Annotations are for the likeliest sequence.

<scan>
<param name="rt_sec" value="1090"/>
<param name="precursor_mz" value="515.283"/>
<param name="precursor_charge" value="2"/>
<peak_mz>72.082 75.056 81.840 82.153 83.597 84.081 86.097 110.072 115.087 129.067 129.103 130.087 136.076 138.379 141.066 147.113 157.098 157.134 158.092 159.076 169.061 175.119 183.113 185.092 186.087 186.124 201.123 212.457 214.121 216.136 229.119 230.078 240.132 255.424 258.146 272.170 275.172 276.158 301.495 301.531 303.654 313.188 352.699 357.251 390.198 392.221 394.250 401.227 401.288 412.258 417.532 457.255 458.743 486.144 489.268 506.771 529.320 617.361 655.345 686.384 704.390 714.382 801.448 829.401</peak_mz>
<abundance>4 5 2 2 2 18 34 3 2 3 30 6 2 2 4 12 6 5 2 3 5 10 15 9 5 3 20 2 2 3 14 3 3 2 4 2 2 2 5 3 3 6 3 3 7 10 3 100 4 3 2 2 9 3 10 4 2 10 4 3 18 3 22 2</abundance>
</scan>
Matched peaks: y1 147.113, y2 276.158, y3 390.198, y4 489.268, y5 617.361, y6 704.390, y6++ 352.699, y7 801.448, y7++ 401.227, y8++ 458.743, b2 229.119, y1-H2O 129.103, y1-NH3 130.087, y2-H2O 258.146, y6-H2O 686.384, y7-H2O++ 392.221, a2 201.123, p-NH3++ 506.771, internal PS-CO 157.098, internal PS 185.092, internal VN-CO 186.124, internal VN 214.121, internal SK 216.136, internal PSK 313.188, internal PSKV 412.258, internal PSKVNE 655.345, immonium V 72.082, immonium K-NH3 84.081, immonium L/I 86.097
Assignment: LDPSKVNEK (0.99)
Modified residues: none
Elemental formula: C44H76N12O16
Calculated mass: 1028.5502 Da
Intensity explained: 75%
Cleavages seen: 8 of 8
Organism: Streptomyces peucetius
Precursor neutral mass: 1028.551 Da
Order not shown by the fragments: none

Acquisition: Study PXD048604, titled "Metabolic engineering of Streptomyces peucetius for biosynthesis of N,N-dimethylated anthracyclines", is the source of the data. Organism(s): Streptomyces peucetius subsp. caesius. Proteolysis: trypsin. Instrument used: Q Exactive HF. Fragmentation used: HCD.